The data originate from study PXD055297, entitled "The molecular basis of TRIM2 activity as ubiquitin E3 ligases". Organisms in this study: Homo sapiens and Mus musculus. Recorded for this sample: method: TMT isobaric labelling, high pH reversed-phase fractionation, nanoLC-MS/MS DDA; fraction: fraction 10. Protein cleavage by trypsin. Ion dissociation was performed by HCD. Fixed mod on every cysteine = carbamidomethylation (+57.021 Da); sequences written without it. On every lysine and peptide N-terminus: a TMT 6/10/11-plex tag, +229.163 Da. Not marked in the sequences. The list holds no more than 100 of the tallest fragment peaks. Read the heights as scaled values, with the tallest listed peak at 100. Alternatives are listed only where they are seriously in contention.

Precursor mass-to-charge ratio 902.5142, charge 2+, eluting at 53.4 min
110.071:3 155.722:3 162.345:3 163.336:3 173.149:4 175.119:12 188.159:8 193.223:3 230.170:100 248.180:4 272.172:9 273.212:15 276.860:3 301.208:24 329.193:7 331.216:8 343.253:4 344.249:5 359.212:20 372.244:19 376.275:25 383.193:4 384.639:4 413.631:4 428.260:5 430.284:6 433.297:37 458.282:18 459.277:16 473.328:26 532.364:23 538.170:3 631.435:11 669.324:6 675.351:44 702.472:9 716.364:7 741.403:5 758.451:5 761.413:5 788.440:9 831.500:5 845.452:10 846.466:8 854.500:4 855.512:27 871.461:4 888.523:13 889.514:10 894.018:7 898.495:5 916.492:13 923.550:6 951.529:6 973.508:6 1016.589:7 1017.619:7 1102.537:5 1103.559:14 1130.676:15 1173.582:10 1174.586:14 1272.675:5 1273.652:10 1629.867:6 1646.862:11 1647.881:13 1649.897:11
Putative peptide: AASTDLGAGEAVVGK
Probability correct: 99%
Not ruled out: none found
Mods: only the fixed ones | Chemical formula: C72[13C]8H136N18[15N]2O26 | Theoretical neutral mass: 1803.0144 Da | Precursor mass error: -0.3 ppm | Share of listed intensity explained: 56% | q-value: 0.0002 | Precursor neutral mass: 1803.014 Da | Order not fixed by the main ion series: T4-D5
Fragment assignments: 230.17 -> whole tag | 675.35 -> b5 | 433.30 -> y2 | 376.28 -> y1 | 301.21 -> b1 | 532.36 -> y3 | 372.24 -> b2 | 459.28 -> b3 | 273.21 -> a1 | 1174.59 -> b11 13C | 916.49 -> b8 | 888.52 -> y7 | 631.44 -> y4 | 1173.58 -> b11 | 845.45 -> b7 | 702.47 -> y5 | 788.44 -> b6 | 1016.59 -> y9 | 894.02 -> p-NH3++ | 973.51 -> b9 | 1102.54 -> b10 | 344.25 -> a2 | 1272.68 -> b12 | 898.50 -> b8-H2O | 831.50 -> y6